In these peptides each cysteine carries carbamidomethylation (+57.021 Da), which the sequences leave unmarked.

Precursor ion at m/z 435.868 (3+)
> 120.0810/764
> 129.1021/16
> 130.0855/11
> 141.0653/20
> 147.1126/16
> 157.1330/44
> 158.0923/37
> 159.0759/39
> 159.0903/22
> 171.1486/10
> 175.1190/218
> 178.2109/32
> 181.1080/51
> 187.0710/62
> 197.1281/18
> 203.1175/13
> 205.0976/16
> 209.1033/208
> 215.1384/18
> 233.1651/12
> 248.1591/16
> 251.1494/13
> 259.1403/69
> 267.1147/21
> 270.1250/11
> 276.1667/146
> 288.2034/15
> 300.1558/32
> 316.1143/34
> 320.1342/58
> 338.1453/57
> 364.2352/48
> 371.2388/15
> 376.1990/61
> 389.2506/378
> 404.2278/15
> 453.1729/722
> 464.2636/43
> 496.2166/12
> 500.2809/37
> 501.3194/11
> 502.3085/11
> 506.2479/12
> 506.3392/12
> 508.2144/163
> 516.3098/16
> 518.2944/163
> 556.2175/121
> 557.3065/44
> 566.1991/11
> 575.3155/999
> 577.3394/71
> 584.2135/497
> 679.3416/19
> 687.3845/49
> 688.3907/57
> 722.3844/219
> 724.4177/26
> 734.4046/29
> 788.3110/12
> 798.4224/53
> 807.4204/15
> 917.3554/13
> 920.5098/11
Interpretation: HAEDMFGELTR
Chance of being right: 0.99
Modified residues: none
Chemical formula: C55H84N16O19S
Calculated monoisotopic mass: 1304.5819 Da
Intensity explained: 83%
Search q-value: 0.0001
Measured neutral mass: 1304.582 Da
Order taken from the database: H1-A2
Annotation:
immonium F	120.0810
y1-NH3	158.0923
internal GE-CO	159.0759
y1	175.1190
a2	181.1080
internal GE	187.0710
internal LT-H2O	197.1281
internal FG	205.0976
b2	209.1033
internal LT	215.1384
y2-NH3	259.1403
y2	276.1667
internal GEL	300.1558
internal AED	316.1143
b3-H2O	320.1342
b3	338.1453
y3-H2O	371.2388
y3	389.2506
b4	453.1729
y4-H2O	500.2809
y4	518.2944
a5	556.2175
y5-H2O	557.3065
b5-H2O	566.1991
y5	575.3155
b5	584.2135
y6	722.3844
b7	788.3110

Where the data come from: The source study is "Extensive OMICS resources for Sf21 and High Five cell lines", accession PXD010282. Organisms in this study: Spodoptera frugiperda and Trichoplusia ni. Sample conditions: strain: High Five; material: cells; extract: tryptic peptides, high pH reversed-phase prefractionated; method: MaxQuant Andromeda peak list, HCD FTMS. Cleaved with trypsin. Charge deconvolution was applied to those fragments whose charge was readable.